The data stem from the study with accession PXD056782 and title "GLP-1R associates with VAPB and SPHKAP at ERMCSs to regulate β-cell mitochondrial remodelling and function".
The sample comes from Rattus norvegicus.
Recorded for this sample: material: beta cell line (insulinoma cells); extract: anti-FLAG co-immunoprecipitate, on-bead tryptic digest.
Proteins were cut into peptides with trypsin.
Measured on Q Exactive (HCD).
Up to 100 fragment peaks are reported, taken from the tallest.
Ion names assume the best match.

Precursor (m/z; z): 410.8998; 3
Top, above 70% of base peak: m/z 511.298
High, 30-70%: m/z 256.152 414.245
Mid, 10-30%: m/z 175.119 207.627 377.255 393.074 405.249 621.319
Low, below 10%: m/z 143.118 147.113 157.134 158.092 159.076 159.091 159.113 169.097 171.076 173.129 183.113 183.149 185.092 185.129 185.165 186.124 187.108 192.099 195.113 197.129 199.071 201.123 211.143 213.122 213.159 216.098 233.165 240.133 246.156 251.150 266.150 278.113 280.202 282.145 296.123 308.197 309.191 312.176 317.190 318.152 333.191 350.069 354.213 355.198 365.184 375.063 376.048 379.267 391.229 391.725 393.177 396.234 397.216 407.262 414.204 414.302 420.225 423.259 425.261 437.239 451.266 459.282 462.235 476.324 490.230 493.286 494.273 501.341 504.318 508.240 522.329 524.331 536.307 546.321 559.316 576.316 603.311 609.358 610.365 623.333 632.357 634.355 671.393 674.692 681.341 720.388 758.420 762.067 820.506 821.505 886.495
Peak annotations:
175.119 y1+ +R
246.156 y2+ +A
317.190 y3+ +A
414.245 y4+ +P
207.627 y4++
511.298 y5+ +P
256.152 y5++
610.365 y6+ +V
820.506 y8+ +PL
459.282 y9++ +P
508.240 b5+
621.319 b6+ +L
720.388 b7+ +V
158.092 y1-NH3+
396.234 y4-H2O+
397.216 y4-NH3+
494.273 y5-NH3+
199.071 b2-H2O+
296.123 b3-H2O+
393.177 b4-H2O+
490.230 b5-H2O+
603.311 b6-H2O+
169.097 int. PA
183.149 int. PL-CO
185.092 int. SP
185.165 int. LV-CO
195.113 int. PP
197.129 int. VP
211.143 int. PL
213.159 int. LV
240.133 int. PAA
266.150 int. PPA
282.145 int. SPP
308.197 int. PPL
405.249 int. PPPL
407.262 int. PPLV
504.318 int. PPPLV
Candidates:
1. ESPPPLVPPAAR (secure, 99%)
PTMs: none
Monoisotopic mass: 1229.6768 Da
Precursor error: +0.6 ppm
Explained intensity: 66%
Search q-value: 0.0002
Source protein: Methylosome protein WDR77 (Wdr77, Q4QR85)
Residues: 4-15
Residues the ladder does not order: E1-P3